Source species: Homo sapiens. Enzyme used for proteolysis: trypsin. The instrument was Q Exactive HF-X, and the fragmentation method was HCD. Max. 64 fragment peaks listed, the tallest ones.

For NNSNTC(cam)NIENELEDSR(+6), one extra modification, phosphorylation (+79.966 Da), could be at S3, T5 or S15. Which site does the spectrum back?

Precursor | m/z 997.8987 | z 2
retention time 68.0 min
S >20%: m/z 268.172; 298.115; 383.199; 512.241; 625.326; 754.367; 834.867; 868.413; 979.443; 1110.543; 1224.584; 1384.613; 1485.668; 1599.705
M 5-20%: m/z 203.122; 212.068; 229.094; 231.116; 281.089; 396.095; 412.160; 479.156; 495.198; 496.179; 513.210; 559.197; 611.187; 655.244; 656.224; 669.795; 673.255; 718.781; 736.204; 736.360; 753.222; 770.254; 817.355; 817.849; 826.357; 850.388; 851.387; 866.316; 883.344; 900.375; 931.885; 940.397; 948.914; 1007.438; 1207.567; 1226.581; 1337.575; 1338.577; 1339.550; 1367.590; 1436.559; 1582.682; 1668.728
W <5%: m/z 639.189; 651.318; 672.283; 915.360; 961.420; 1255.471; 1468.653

The modified site is S3, giving NNS(ph)NTC(cam)NIENELEDSR(+6). The observation of b3 at 396.095, y12 at 1485.668 and y13 at 1599.705 is consistent with S3 and inconsistent with T5. The ion evidence from y2 at 268.172, y7 at 868.413 and y11 at 1384.613 matches a modified S3 and not a modification on S15.

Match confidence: 99%
What each peak is:
y2 268.172
y3 383.199
y4 512.241
y5 625.326
y6 754.367
y7 868.413
y9 1110.543
y10 1224.584
y11 1384.613
y12 1485.668
y13 1599.705
b2 229.094
b3 396.095
b5 611.187
y6-H2O 736.360
y7-NH3 851.387
y8-H2O 979.443
y10-NH3 1207.567
y11-NH3 1367.590
y13-NH3 1582.682
y14-H3PO4 1668.728
y14-H3PO4²⁺ 834.867
b2-NH3 212.068
b3-H3PO4 298.115
b4-H3PO4 412.160
b5-H3PO4 513.210
p-H3PO4²⁺ 948.914